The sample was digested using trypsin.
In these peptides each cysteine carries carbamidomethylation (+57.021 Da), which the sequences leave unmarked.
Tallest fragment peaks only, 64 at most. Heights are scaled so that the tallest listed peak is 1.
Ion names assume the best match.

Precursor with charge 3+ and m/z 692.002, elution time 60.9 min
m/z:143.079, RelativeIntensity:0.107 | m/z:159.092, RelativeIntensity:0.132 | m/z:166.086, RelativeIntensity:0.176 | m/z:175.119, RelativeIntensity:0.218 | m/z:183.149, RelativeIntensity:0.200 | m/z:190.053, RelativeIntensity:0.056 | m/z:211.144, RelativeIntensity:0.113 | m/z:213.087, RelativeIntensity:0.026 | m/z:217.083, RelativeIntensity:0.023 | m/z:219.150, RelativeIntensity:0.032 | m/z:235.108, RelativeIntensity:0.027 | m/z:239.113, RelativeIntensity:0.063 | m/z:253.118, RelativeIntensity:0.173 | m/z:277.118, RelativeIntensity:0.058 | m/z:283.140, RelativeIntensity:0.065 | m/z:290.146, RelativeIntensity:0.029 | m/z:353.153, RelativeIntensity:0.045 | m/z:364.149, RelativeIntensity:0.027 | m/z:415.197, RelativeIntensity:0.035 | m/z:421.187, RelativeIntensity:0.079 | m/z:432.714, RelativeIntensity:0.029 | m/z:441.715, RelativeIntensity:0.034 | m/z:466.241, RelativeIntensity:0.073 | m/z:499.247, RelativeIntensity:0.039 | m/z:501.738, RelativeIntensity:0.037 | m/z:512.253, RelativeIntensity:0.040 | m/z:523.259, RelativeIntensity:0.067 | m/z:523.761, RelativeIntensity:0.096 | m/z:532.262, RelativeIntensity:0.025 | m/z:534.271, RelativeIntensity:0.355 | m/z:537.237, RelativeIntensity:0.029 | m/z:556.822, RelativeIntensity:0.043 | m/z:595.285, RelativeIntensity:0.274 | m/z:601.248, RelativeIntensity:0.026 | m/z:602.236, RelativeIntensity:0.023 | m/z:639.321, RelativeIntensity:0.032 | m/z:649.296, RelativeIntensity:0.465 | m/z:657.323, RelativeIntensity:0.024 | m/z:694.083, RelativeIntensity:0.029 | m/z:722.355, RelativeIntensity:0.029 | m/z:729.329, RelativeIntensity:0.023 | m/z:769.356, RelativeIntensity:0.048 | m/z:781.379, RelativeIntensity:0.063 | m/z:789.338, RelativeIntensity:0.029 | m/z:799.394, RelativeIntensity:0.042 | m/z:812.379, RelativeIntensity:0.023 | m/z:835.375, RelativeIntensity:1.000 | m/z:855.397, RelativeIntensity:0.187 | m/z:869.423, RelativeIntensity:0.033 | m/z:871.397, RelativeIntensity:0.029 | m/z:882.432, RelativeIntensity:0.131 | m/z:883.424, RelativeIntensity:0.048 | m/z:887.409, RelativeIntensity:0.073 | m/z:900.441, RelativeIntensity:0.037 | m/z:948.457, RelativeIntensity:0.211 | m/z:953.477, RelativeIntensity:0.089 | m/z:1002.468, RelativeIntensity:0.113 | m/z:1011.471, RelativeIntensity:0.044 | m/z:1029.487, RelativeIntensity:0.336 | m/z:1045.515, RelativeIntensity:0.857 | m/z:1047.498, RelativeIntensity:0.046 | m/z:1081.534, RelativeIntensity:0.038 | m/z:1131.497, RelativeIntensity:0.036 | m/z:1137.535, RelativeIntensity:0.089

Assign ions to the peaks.
y1 +R 175.12, y2 +D 290.15, y3 +M 421.19, y4 +I 534.27, y5 +D 649.30, y6 +W 835.38, y7 +L 948.46, y8 +P 1045.52, y8 2+ 523.26, b2 +AA 143.08, b9 799.39, b10 +T 900.44, b11 +E 1029.49, b4-H2O 283.14, b9-H2O 781.38, b10-H2O 882.43, b10-H2O 2+ 441.72, b11-H2O 1011.47, internal PL-CO 183.15, internal PL 211.14, internal PD 213.09, internal LWD 415.20, internal PLWD 512.25, internal PDGTTE 601.25, imm(W) 159.09

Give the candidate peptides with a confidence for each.
AASAKPDGTTEPLWDIMDR
Match confidence: 99%

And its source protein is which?
Ribitol kinase (SMACR_02408, A0A8S8ZFG8), residues 522 to 540.